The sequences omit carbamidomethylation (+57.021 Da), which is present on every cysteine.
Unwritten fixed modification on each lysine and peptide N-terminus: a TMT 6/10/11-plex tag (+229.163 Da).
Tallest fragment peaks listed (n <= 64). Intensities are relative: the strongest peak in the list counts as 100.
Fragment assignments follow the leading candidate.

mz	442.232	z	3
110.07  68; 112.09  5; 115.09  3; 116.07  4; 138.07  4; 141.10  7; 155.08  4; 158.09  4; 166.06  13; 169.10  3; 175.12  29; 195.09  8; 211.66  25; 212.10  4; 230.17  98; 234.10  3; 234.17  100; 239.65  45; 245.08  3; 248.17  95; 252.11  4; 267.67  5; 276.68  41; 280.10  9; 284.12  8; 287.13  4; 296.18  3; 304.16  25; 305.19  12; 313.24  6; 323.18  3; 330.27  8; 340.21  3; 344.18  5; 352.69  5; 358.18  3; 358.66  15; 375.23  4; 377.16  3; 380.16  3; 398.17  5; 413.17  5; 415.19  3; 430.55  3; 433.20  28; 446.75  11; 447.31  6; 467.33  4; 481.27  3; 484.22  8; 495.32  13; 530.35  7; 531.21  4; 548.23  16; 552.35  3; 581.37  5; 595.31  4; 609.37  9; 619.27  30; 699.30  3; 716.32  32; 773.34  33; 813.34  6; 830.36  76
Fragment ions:
175.12  y1 +R
304.16  y2 +E
433.20  y3 +E
446.75  b6++
158.09  y1-NH3
287.13  y2-NH3
415.19  y3-H2O
110.07  H immonium
112.09  R-NH3 immonium
230.17  cleaved tag
Putative peptide: HPNSVQEER
Confidence in the match: good
Alternative assignments: none
Modifications: only the fixed ones; Elemental formula: C52[13C]4H90N17[15N]O19; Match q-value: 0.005; Protein match: Nitric oxide synthase 1 (Nos1, Q9Z0J4); Taxon: Mus musculus

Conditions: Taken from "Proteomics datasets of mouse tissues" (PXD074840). organism=Mus musculus. Sample details: strain: C57BL/6N; sex: male and female mixed in TMT set. enzyme=trypsin. Spectra were acquired by HCD fragmentation; the instrument was Orbitrap Exploris 240.